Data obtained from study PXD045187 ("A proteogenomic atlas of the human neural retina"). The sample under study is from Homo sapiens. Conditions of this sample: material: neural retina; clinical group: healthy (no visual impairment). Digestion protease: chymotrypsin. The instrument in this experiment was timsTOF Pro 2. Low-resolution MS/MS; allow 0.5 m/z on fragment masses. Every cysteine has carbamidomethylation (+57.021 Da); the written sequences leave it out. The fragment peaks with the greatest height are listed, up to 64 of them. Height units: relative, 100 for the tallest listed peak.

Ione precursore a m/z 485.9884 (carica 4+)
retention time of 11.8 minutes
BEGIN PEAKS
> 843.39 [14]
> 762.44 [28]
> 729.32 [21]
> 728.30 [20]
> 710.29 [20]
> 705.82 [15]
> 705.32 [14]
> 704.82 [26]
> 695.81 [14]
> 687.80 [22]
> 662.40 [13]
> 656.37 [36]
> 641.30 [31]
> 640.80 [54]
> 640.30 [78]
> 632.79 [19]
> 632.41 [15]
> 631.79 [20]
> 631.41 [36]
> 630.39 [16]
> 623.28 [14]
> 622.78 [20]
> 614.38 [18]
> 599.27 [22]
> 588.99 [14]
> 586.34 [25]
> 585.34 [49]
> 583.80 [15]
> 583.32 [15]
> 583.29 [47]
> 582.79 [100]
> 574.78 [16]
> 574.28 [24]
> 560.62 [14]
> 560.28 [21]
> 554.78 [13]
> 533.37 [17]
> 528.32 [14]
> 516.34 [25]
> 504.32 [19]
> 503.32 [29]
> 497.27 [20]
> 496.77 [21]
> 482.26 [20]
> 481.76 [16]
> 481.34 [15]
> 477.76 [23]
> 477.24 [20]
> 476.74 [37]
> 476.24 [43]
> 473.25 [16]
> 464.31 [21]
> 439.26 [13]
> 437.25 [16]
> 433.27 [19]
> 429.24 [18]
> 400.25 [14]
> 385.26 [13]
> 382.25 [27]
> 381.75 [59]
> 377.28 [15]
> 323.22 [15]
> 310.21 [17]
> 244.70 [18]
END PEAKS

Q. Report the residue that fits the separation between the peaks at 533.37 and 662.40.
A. The difference is 129.03, which corresponds to glutamate (E), residue mass 129.04.

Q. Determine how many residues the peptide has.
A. 16 residues long.

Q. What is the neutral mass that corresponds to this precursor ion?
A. 1939.924 Da = 4 × (m/z − 1.00728).

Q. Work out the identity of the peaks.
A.
503.32  y(4)
631.41  y(5) +K
762.44  y(6) +M
381.75  y(6)²⁺
496.77  y(8)²⁺ +DD
582.79  y(10)²⁺ +GD
640.30  y(11)²⁺ +D
704.82  y(12)²⁺ +E
533.37  b(4)
662.40  b(5) +E
516.34  b(4)-NH3
481.76  precursor-H2O⁴⁺

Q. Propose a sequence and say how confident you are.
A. KKIYEDGDDDMKRTIN, probability 0.99

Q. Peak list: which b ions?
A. b4 and b5.